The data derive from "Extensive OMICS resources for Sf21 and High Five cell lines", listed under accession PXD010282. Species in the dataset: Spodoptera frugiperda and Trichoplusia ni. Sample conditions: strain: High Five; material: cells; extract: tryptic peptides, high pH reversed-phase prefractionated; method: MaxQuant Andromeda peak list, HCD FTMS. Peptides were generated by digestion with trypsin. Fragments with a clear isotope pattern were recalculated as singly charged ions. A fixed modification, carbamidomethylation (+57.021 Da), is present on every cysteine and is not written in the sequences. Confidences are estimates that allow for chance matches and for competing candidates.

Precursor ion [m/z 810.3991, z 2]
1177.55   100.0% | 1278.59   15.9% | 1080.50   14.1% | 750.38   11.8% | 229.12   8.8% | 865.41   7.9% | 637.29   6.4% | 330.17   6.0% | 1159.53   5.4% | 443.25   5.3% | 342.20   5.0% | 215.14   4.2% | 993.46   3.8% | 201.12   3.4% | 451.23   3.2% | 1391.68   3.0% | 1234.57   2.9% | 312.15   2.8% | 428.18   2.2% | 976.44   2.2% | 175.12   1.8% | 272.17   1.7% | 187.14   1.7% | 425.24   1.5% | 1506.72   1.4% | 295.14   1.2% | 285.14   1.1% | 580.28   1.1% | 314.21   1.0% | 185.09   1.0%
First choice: IDITPSQDLGEFER - 99%
Formula: C70H110N18O26
Intensity explained: 96%
Bond coverage: 11 of 13
Neutral mass: 1618.784 Da
Order not fixed by the main ion series: I1-D2, F12-E13
Fragment annotation: 175.12 (y1) | 451.23 (y3) | 580.28 (y4) | 637.29 (y5) | 750.38 (y6) | 865.41 (y7) | 993.46 (y8) | 1080.50 (y9) | 1177.55 (y10) | 1278.59 (y11) | 1391.68 (y12) | 229.12 (b2) | 342.20 (b3) | 443.25 (b4) | 976.44 (y8-NH3) | 1159.53 (y10-H2O) | 425.24 (b4-H2O) | 201.12 (a2) | 314.21 (a3) | 185.09 (int. PS) | 187.14 (int. IT-CO) | 215.14 (int. IT) | 312.15 (int. DIT-H2O) | 330.17 (int. DIT) | 428.18 (int. PSQD)